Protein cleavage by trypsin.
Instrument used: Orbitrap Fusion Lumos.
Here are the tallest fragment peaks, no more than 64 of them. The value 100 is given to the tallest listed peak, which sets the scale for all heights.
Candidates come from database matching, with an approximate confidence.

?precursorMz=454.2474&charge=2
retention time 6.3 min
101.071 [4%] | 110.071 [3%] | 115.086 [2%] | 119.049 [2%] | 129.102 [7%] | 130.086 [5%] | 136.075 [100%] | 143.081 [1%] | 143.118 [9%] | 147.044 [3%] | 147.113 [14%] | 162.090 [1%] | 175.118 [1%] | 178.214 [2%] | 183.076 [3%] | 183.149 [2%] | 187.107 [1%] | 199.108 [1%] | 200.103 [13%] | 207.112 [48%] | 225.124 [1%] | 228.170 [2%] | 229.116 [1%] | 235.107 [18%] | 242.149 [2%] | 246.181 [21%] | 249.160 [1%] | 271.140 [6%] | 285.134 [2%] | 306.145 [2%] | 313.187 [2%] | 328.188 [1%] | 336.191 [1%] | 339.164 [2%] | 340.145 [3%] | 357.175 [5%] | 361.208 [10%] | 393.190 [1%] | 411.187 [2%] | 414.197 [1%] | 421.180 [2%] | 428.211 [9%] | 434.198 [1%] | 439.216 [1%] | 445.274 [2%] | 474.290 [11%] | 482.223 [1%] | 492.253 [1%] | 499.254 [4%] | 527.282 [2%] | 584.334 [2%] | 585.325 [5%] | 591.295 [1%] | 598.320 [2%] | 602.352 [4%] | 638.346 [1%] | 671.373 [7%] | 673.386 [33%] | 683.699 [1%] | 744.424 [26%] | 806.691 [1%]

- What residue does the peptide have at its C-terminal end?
  Lysine (K).

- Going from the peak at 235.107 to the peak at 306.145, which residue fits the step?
  Peak-to-peak difference 71.038; matches alanine (A), residue mass 71.037.

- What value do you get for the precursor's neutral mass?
  (m/z − 1.00728) × 2 = 906.480 Da.

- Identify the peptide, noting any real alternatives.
  1. YAAQLDVK, 0.99

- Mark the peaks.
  {"136.075": "imm. Y", "207.112": "a2+", "673.386": "y6+", "744.424": "y7+", "246.181": "y2+", "235.107": "b2+", "147.113": "y1+", "200.103": "internal AQ", "474.290": "y4+", "361.208": "y3+", "428.211": "internal AQLD", "129.102": "y1-H2O+", "271.140": "internal AAQ", "585.325": "y5-NH3+", "130.086": "y1-NH3+", "357.175": "internal QLD", "101.071": "imm. Q", "602.352": "y5+", "242.149": "internal QL", "313.187": "internal AQL", "584.334": "y5-H2O+", "115.086": "internal AA-CO", "228.170": "y2-H2O+", "306.145": "b3+", "143.081": "internal AA", "229.116": "internal LD", "328.188": "y6-H2O++", "434.198": "b4+"}

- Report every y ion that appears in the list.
  y1, y2, y3, y4, y5, y6 and y7.

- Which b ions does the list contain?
  b2, b3 and b4.